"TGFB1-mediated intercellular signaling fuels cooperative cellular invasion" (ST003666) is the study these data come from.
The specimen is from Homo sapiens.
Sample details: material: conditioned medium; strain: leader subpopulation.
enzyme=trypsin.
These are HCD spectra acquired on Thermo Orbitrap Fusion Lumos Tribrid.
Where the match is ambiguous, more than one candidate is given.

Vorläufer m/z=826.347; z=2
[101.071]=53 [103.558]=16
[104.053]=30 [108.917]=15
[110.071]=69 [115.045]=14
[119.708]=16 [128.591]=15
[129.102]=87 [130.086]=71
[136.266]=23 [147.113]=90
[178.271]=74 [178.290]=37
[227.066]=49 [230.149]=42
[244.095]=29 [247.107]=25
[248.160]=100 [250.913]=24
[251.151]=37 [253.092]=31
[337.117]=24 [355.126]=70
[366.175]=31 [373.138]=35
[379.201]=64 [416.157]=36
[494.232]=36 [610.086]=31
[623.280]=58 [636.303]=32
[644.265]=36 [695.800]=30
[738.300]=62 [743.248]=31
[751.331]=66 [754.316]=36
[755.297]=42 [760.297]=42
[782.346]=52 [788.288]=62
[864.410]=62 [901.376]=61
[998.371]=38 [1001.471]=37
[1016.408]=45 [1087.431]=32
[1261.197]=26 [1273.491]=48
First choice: EDQYDHLDAADMTK (secure)
PTMs: none
Chemical formula: C68H102N18O28S
Cleavages seen: 10 of 13
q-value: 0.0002
Protein's organism: Homo sapiens
Neutral mass: 1650.679 Da
Order taken from the database: E1-Q3, Y4-D5
Annotated peaks: y1 at 147.113, y2 at 248.160, y3 at 379.201, y4 at 494.232, y6 at 636.303, y7 at 751.331, y8 at 864.410, y9 at 1001.471, b3 at 373.138, b6 at 788.288, b7 at 901.376, b8 at 1016.408, b9 at 1087.431, b11 at 1273.491, y1-18 at 129.102, y1-17 at 130.086, y2-18 at 230.149, y12-17^2 at 695.800, b2-18 at 227.066, b3-18 at 355.126, b8-18 at 998.371, internal DQ at 244.095, internal HL at 251.151, internal DH at 253.092, internal DHL at 366.175, internal YDH at 416.157, imm Q at 101.071, imm M at 104.053, imm H at 110.071